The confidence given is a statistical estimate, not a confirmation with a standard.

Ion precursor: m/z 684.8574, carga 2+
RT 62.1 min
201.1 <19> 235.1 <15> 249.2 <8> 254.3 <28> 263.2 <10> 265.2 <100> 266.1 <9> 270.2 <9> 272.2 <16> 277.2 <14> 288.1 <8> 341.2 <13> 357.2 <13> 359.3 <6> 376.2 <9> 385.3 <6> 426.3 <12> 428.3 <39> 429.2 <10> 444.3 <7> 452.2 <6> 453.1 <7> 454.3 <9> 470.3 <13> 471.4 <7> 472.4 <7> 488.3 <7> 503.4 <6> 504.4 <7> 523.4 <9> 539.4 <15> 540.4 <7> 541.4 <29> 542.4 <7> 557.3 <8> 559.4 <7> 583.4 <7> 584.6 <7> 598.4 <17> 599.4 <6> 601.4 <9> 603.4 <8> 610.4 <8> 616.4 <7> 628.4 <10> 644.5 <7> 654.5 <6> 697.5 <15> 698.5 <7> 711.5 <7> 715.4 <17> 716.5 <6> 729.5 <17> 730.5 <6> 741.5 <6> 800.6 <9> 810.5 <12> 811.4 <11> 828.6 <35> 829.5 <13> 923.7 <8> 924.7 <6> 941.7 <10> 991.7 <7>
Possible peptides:
1. ISALSEAGVIYVM(ox)	very high
Elemental formula: C61H101N13O20S | Theoretical neutral mass: 1367.7007 Da | Mass error: -0.3 ppm | Explained intensity: 57% | Bonds covered: 10 of 12 | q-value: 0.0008 | Neutral mass: 1367.700 Da | Specificity: one end was not made by the enzyme | Residues the ladder does not order: I1-S2, V12-M13
Explained peaks:
b2	201.1
b3-H2O	254.3
y2	265.2
b3	272.2
b4	385.3
y3	428.3
y3 isotope	429.2
a5	444.3
b5-H2O	454.3
b5	472.4
y4-H2O	523.4
y4	541.4
y4 isotope	542.4
b6-H2O	583.4
b6	601.4
a7	644.5
b7-H2O	654.5
y6	697.5
y6 isotope	698.5
b8-H2O	711.5
b8	729.5
b8 isotope	730.5
b9-H2O	810.5
b9	828.6
b9 isotope	829.5
b10-H2O	923.7
b10-H2O isotope	924.7
b10	941.7

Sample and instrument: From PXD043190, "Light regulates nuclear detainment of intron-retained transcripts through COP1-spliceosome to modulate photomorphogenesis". Sample origin: Arabidopsis thaliana. Experimental condition: genotype: DCS4 overexpression (Flag tag); treatment: immunoprecipitation bait DCS4 (Flag tag). Digestion enzyme: trypsin. Note that the data were acquired on Orbitrap Fusion with HCD fragmentation. The fragment scans are low resolution (about ±0.5 m/z).